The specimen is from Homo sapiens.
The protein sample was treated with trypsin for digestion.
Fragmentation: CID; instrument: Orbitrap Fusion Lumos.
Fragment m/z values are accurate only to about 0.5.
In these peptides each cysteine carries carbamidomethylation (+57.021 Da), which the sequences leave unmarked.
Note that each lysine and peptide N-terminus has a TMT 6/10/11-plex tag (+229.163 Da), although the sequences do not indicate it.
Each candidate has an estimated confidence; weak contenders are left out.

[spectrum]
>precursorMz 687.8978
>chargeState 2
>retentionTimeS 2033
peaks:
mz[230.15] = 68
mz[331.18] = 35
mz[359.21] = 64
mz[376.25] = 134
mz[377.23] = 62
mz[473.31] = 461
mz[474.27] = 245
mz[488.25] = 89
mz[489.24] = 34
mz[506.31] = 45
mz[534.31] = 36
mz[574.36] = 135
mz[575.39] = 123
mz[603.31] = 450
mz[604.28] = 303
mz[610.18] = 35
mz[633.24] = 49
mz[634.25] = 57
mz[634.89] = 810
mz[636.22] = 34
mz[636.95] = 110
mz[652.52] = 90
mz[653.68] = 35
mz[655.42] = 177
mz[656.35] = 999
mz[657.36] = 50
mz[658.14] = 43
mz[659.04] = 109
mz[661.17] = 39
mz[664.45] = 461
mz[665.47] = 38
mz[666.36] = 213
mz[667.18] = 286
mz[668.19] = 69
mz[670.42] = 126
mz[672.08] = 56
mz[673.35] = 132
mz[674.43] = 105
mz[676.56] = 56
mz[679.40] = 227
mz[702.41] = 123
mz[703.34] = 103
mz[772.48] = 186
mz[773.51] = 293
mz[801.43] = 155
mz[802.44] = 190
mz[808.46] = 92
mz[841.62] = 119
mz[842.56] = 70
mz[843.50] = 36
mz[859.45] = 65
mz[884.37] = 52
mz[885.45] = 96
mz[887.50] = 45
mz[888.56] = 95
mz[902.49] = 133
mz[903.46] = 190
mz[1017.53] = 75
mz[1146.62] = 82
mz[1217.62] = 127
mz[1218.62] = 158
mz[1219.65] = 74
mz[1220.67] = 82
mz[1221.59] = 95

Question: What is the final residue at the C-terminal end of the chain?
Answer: Lysine, written K.

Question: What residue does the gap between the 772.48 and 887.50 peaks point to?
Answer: Peak-to-peak difference 115.02; matches aspartate (D), residue mass 115.03.

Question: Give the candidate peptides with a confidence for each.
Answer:
- EEDVVTPK, 99%

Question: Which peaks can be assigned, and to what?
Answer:
m/z 376.25: y1+ +K
m/z 473.31: y2+ +P
m/z 574.36: y3+ +T
m/z 673.35: y4+ +V
m/z 772.48: y5+ +V
m/z 887.50: y6+ +D
m/z 488.25: b2+ +EE
m/z 603.31: b3+ +D
m/z 702.41: b4+ +V
m/z 801.43: b5+ +V
m/z 902.49: b6+ +T
m/z 655.42: y4-H2O+
m/z 656.35: y4-NH3+
m/z 884.37: b6-H2O+
m/z 331.18: a1+
m/z 489.24: b2+ isotope
m/z 657.36: y4-NH3+ isotope

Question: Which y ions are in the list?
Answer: y1, y2, y3, y4, y5 and y6.

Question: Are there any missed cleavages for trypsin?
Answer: No missed cleavages.

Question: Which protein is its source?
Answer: Mediator of DNA damage checkpoint protein 1 (MDC1, Q14676), residues 1853 to 1860.

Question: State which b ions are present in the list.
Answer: b2, b3, b4, b5 and b6.